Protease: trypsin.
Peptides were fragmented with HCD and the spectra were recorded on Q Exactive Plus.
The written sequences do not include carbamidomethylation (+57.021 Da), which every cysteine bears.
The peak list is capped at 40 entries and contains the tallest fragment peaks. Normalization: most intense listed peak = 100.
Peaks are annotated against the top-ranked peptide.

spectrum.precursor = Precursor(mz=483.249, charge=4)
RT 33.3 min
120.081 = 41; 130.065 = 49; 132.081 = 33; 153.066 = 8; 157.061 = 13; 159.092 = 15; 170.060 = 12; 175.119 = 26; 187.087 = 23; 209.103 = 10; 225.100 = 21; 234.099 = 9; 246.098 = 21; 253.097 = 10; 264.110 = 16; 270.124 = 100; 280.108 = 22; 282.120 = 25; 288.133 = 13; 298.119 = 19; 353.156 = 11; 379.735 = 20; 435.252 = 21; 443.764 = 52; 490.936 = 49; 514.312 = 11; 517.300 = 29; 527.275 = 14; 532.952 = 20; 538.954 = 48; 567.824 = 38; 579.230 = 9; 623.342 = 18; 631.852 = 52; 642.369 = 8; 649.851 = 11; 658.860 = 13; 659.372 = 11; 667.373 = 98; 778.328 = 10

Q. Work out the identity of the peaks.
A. 175.119 [y1 +R]; 379.735 [y6 2+]; 443.764 [y7 2+ +Q]; 517.300 [y8 2+ +F]; 567.824 [y9 2+ +T]; 631.852 [y10 2+ +Q]; 667.373 [y11 2+ +A]; 490.936 [y12 3+ +H]; 538.954 [y14 3+ +GS]; 514.312 [y4-NH3]; 642.369 [y5-NH3]; 435.252 [y7-NH3 2+]; 623.342 [y10-NH3 2+]; 658.860 [y11-NH3 2+]; 298.119 [b2-H2O]; 579.230 [b5-H2O]; 778.328 [b7-H2O]; 288.133 [a2]; 209.103 [int. HA]; 225.100 [int. SH]; 264.110 [int. GSH-H2O]; 282.120 [int. GSH]; 353.156 [int. GSHA]; 120.081 [immonium F]; 159.092 [immonium W]

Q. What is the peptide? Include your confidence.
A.
#1 EWGSHAQTFQVQSIRR: high, 99%

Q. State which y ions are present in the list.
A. y1, y6, y7, y8, y9, y10, y11, y12 and y14.

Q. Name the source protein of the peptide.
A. Beta-crystallin A4 (CRYBA4, P11842), residues 192 to 207.

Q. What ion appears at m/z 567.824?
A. m/z 567.824, ion y9 2+, the last 9 residues (TFQVQSIRR), charge 2+.